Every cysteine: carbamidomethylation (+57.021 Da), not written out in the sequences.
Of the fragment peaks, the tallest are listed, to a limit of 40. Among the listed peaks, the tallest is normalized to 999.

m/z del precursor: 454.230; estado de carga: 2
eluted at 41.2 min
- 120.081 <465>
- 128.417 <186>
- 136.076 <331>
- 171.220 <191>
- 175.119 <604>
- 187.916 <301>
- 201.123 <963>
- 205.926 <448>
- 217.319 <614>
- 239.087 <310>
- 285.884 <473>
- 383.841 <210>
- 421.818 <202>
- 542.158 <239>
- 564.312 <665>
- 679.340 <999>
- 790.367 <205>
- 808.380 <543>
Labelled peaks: -
Top candidate: none found

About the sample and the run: Enzyme: trypsin. The measurements were made on Q Exactive HF.